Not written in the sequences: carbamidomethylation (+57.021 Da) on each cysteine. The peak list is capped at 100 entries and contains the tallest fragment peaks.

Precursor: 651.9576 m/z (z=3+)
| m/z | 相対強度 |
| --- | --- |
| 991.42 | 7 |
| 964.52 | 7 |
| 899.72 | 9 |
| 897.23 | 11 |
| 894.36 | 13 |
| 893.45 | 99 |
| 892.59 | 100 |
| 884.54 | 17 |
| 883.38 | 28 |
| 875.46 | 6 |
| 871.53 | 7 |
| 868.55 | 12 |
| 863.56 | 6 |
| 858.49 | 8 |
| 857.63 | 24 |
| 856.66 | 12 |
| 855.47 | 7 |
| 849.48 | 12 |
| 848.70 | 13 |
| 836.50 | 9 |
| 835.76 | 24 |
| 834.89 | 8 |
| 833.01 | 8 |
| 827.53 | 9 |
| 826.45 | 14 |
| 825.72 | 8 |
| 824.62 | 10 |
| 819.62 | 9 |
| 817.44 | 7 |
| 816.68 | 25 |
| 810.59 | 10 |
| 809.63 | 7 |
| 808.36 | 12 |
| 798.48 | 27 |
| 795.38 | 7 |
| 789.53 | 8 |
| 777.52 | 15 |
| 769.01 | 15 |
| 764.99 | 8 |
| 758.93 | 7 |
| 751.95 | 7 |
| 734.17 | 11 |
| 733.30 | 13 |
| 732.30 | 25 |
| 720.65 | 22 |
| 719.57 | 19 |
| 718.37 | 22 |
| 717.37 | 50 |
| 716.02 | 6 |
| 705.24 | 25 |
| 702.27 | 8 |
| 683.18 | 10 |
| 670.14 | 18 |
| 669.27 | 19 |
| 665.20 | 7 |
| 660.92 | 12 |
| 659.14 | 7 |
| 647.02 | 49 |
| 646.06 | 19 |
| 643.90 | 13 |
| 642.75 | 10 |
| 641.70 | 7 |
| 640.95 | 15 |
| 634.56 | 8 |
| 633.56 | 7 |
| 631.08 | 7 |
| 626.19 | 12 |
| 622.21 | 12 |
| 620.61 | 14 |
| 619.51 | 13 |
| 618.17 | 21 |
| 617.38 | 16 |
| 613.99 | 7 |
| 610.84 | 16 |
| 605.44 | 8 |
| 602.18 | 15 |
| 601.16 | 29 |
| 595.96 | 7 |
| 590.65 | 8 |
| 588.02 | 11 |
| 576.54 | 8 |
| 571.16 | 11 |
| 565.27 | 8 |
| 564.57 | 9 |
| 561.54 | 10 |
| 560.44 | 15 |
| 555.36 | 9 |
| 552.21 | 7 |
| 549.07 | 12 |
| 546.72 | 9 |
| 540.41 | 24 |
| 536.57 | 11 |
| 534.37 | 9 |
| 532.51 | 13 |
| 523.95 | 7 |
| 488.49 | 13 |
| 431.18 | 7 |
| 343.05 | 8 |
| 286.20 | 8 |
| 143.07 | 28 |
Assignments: y8 875.46, y10++ 564.57, y12++ 669.27, y14++ 777.52, y15++ 834.89, y16++ 892.59, b3 286.20, b6 617.38, b9 964.52, b10++ 540.41, a2 143.07, precursor-H2O+++ 646.06
Potential peptides:
  GLDDDTPLHDAANN[Deamidated]GHYK - 0.45
  GLDDDTPLHDAAN[Deamidated]NGHYK - 0.20
  something else - 0.35
Too few site-determining ions to place the modification firmly.
Neutral mass: 1952.851 Da

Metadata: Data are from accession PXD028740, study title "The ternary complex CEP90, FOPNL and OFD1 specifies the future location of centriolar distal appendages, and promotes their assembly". Sample: Homo sapiens. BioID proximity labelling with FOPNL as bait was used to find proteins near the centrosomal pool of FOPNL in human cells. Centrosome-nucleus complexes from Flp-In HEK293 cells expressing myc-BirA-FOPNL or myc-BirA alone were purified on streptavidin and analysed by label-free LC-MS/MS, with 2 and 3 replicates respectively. Enzyme: trypsin. The spectra come from Orbitrap Fusion, and fragmentation was by CID. Fragment m/z values are accurate only to about 0.5.